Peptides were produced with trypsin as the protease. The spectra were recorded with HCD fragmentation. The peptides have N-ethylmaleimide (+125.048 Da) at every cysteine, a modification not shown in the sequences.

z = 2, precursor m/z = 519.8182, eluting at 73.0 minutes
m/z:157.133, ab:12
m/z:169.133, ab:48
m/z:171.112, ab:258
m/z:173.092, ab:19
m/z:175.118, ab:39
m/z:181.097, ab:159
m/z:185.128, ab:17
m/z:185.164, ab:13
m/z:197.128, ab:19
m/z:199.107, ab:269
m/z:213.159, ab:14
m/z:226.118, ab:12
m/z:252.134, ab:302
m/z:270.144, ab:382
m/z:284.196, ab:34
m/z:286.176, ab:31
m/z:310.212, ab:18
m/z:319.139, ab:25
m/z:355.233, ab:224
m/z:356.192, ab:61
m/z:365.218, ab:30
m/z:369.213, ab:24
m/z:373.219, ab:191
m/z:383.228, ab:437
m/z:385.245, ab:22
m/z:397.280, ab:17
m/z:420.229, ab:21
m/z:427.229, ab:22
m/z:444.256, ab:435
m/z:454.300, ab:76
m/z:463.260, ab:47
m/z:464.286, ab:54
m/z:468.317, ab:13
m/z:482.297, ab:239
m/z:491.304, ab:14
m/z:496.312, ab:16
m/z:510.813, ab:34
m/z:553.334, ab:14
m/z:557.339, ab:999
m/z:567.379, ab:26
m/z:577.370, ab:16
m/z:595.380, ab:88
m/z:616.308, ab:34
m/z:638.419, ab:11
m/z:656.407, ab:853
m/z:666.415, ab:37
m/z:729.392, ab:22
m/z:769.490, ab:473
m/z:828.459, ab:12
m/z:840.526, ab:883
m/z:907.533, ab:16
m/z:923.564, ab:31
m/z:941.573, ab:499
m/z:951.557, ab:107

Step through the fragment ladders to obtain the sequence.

Precursor neutral mass is 1037.622 Da (m/z 519.8182, charge state 2+).

The y ions, taken from the C-terminus, build up from water plus a proton (19.018):
y1 175.118: +156.100 = R
y3 373.219: +198.101 = a gap (could be P + T, in either order)
y4 444.256: +71.037 = A
y5 557.339: +113.083 = L/I
y6 656.407: +99.068 = V
y7 769.490: +113.083 = L/I
y8 840.526: +71.036 = A
y9 941.573: +101.047 = T
Step from the final y ion to the whole peptide (MH+): 97.06 = P

Reading the b ions from the N-terminus, with a proton (1.007) as the start:
b2 199.107: +198.100 = a gap (could be P + T, in either order)
b3 270.144: +71.037 = A
b4 383.228: +113.084 = L/I
b5 482.297: +99.069 = V
b6 595.380: +113.083 = L/I
b7 666.415: +71.035 = A
Interval from the last b ion to the full peptide (MH+ less H2O): 354.20 = a gap of unknown composition

Reading, N- to C-terminus: PTALVLA[198.101]R (unresolved stretches are given as masses). Mass does not tell L from I, so L stands for either.

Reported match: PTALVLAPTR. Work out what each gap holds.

198.101 = PT (calculated 198.100)
Peptide mass: 1037.623 Da (calculated).

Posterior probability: 0.99
Labelled peaks: 157.13 [internal-AL-CO], 171.11 [a_2], 173.09 [internal-TA], 175.12 [y_1], 181.10 [b_2-H2O], 185.13 [internal-AL], 185.16 [internal-LV-CO], 199.11 [b_2], 213.16 [internal-LV], 252.13 [b_3-H2O], 270.14 [b_3], 284.20 [internal-ALV], 286.18 [internal-TAL], 355.23 [a_4], 356.19 [y_3-NH3], 365.22 [b_4-H2O], 373.22 [y_3], 383.23 [b_4], 385.25 [y_7++], 397.28 [internal-ALVL], 427.23 [y_4-NH3], 444.26 [y_4], 454.30 [a_5], 464.29 [b_5-H2O], 482.30 [b_5], 510.81 [prec-H2O++], 557.34 [y_5], 577.37 [b_6-H2O], 595.38 [b_6], 638.42 [a_7], 656.41 [y_6], 666.42 [b_7], 769.49 [y_7], 840.53 [y_8], 923.56 [y_9-H2O], 941.57 [y_9]